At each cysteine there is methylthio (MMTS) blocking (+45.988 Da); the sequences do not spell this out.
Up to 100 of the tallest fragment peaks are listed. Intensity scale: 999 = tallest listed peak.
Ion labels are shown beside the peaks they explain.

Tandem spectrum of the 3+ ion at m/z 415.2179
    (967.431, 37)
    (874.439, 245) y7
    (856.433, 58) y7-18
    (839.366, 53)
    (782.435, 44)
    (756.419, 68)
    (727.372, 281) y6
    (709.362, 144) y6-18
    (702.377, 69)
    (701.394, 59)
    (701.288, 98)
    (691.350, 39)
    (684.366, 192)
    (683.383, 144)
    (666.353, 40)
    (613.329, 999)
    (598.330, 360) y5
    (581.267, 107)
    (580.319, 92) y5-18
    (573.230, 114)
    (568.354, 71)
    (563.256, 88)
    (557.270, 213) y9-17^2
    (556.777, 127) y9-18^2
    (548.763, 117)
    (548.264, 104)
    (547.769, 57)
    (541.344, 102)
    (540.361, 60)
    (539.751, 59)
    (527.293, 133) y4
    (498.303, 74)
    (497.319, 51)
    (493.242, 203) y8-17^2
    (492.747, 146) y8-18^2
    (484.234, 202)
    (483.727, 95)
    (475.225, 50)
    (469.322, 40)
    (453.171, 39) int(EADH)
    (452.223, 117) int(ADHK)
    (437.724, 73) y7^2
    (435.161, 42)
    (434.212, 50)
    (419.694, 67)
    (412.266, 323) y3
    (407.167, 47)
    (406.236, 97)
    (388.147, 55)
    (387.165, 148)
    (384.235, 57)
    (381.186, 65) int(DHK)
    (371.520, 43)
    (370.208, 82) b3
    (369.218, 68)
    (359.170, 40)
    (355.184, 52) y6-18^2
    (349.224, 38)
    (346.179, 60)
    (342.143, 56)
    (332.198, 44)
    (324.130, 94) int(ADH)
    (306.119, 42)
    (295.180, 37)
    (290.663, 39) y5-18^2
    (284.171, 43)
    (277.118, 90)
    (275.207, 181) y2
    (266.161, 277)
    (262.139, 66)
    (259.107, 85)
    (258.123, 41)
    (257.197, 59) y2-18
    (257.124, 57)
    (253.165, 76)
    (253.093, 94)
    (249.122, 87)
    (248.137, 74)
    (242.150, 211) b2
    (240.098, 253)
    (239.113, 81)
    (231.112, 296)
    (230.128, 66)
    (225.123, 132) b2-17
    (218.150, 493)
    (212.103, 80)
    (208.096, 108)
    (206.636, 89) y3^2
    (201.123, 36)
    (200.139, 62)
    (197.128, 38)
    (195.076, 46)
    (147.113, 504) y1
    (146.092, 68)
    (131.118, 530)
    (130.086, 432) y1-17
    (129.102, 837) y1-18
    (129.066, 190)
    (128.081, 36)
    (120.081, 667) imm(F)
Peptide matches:
  LQQFEADHKK [firm, 99%]
Modified residues: none
Calculated mass: 1242.6357 Da
Precursor mass error: -3.1 ppm
Cleavages seen: 8 of 9
Neutral mass: 1242.632 Da
Order not shown by the fragments: L1-Q2
Probable co-eluting peptide: RVQLADK, charge 2, m/z 415.25; its peaks: 262.139 is y2, 384.235 is b3, 497.319 is b4, 568.354 is b5, 683.383 is b6

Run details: The material is from Marchantia polymorpha. Protein digestion was performed with trypsin. The measurements used Orbitrap Exploris 480 as the mass spectrometer and HCD for fragmentation.